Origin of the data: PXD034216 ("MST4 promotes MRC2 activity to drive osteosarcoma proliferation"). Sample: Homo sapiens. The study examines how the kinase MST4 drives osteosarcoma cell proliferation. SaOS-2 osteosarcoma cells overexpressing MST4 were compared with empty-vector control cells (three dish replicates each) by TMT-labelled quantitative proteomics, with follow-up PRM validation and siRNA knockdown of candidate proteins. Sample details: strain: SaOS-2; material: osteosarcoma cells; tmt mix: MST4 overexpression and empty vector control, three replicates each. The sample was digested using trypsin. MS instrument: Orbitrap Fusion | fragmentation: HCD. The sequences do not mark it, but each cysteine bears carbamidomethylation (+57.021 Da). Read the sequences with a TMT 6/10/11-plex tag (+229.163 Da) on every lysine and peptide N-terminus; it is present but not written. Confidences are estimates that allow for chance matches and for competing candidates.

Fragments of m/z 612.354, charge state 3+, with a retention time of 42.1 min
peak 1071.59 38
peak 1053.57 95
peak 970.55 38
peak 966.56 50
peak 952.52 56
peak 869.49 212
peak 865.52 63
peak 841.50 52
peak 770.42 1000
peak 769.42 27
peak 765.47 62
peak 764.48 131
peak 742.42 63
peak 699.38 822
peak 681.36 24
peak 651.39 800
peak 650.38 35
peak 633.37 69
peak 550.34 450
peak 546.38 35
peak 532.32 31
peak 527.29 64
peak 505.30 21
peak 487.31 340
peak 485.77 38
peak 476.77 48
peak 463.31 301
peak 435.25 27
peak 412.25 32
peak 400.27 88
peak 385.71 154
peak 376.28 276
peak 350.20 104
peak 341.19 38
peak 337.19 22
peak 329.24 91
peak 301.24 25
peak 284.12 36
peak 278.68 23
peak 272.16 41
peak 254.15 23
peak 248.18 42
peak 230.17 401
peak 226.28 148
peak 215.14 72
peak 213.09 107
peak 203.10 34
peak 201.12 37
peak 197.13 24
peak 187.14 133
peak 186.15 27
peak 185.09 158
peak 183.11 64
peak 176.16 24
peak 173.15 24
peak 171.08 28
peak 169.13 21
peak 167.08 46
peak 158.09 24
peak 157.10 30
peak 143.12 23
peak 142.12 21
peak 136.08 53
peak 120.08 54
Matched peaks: 376.28 [y(1) +K]; 463.31 [y(2) +S]; 550.34 [y(3) +S]; 651.39 [y(4) +T]; 865.52 [y(6) +TI]; 966.56 [y(7) +T]; 329.24 [b(1) +V]; 400.27 [b(2) +A]; 487.31 [b(3) +S]; 699.38 [b(5) +PD]; 770.42 [b(6) +A]; 869.49 [b(7) +V]; 970.55 [b(8) +T]; 1071.59 [b(9) +T]; 532.32 [y(3)-H2O]; 633.37 [y(4)-H2O]; 952.52 [b(8)-H2O]; 1053.57 [b(9)-H2O]; 301.24 [a(1)]; 841.50 [a(7)]; 157.10 [SP-CO internal]; 167.08 [SP-H2O internal]; 183.11 [VT-H2O internal]; 185.09 [SP internal]; 187.14 [TI-CO internal]; 197.13 [TI-H2O internal]; 201.12 [VT internal]; 203.10 [TT internal]; 213.09 [PD internal]; 215.14 [TI internal]; 254.15 [AVT-H2O internal]; 272.16 [AVT internal]; 284.12 [PDA internal]; 230.17 [tag ion]
Potential peptides:
- VASPDAVTTITSSK, firm, 99%
Modified residues: only the fixed ones
Calculated mass: 1834.0453 Da
Matched intensity: 81%
Bond coverage: 12 of 13
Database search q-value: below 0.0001
Source protein: Probable ATP-dependent RNA helicase DDX28 (DDX28, Q9NUL7)
Stretches of unproven order: P4-D5